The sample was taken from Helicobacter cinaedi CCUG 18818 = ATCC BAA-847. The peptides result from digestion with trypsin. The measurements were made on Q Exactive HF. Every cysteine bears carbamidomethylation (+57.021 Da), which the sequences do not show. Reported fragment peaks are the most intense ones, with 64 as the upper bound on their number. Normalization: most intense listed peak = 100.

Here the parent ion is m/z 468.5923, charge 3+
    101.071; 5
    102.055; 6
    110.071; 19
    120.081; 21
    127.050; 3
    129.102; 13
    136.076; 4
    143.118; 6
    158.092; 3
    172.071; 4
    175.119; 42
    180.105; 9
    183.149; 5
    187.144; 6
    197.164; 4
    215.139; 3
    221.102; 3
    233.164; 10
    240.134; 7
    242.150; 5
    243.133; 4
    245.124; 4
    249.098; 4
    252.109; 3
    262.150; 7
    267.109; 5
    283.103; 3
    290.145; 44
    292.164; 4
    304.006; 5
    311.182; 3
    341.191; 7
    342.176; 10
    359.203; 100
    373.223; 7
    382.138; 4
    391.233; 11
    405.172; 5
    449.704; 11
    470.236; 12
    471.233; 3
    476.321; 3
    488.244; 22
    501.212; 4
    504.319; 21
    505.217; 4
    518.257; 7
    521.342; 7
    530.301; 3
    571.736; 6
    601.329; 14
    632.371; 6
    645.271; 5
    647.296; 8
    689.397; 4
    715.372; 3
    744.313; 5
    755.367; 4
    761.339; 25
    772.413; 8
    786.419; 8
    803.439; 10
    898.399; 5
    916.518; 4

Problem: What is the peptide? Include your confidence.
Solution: KYVLQGNLEPSR
Probability correct: 0.99

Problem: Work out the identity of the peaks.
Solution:
- 101.071: imm Q
- 102.055: imm E
- 136.076: imm Y
- 158.092: y(1)-NH3
- 172.071: GN internal
- 175.119: y(1)
- 180.105: y(3)(2+)
- 215.139: LE-CO internal
- 242.150: LQ internal
- 243.133: LE internal
- 245.124: y(2)-NH3
- 262.150: y(2)
- 292.164: b(2)
- 341.191: y(3)-H2O
- 342.176: y(3)-NH3
- 359.203: y(3)
- 373.223: b(3)-H2O
- 391.233: b(3)
- 470.236: y(4)-H2O
- 476.321: a(4)
- 488.244: y(4)
- 504.319: b(4)
- 601.329: y(5)
- 632.371: b(5)
- 689.397: b(6)
- 715.372: y(6)
- 755.367: y(7)-NH3
- 786.419: b(7)-NH3
- 803.439: b(7)
- 916.518: b(8)
Likely interfering peptide: IFDEHNELDDR, 3+, precursor 468.21. Ions: y(2) 290.145, y(3) 405.172, y(4) 518.257, y(5) 647.296, y(6) 761.339, y(7) 898.399